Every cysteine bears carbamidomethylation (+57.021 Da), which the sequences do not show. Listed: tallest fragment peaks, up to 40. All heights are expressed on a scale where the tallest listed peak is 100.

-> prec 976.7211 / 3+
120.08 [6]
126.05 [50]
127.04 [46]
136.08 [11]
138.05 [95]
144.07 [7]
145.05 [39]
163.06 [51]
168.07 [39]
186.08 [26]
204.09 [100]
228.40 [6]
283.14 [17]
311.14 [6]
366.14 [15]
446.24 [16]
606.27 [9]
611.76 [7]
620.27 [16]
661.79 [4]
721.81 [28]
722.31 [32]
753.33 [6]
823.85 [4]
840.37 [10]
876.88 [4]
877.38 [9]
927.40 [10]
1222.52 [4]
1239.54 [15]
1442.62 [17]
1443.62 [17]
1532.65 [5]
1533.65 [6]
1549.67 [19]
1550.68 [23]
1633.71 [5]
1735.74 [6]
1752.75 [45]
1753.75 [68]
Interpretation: YFPTN(+1378.48)SSFCPSSR (90%)
Modifications: an N-glycan of composition HexNAc2Hex6 on N5
Calculated monoisotopic mass: 2927.1424 Da
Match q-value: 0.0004
Neutral mass: 2927.141 Da
Stretches of unproven order: Y1-F2, P3-N5, P10-R13
Fragment matches:
120.08 [6] Imm-F
126.05 [50] ?
127.04 [46] ?
136.08 [11] Imm-Y
138.05 [95] HexNAc fragment
144.07 [7] HexNAc fragment
145.05 [39] ?
163.06 [51] ?
168.07 [39] HexNAc-2H2O
186.08 [26] HexNAc-H2O
204.09 [100] HexNAc
228.40 [6] ?
283.14 [17] a2
311.14 [6] b2
366.14 [15] HexHexNAc
446.24 [16] y4
606.27 [9] y5
611.76 [7] y11-NH3++
620.27 [16] y11++
661.79 [4] ?
721.81 [28] ?
722.31 [32] ?
753.33 [6] y6
823.85 [4] ?
840.37 [10] y7
876.88 [4] Y1++
877.38 [9] Y1++ isotope
927.40 [10] y8
1222.52 [4] y11-NH3
1239.54 [15] y11
1442.62 [17] ?
1443.62 [17] ?
1532.65 [5] ?
1533.65 [6] ?
1549.67 [19] Y0
1550.68 [23] Y0 isotope
1633.71 [5] ?
1735.74 [6] ?
1752.75 [45] Y1
1753.75 [68] Y1 isotope

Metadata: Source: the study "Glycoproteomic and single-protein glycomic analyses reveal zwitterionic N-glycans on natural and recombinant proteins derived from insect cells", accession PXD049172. Organisms in this study: Spodoptera frugiperda and Trichoplusia ni. Sample details: strain: Sf9; material: whole cell lysate; medium: IPL-41 medium without additives; time: 4 days; extract: tryptic glycopeptides, IP-HILIC enriched; fraction: IP-HILIC fraction 37. Proteolysis: trypsin. The data come from Orbitrap Exploris 480.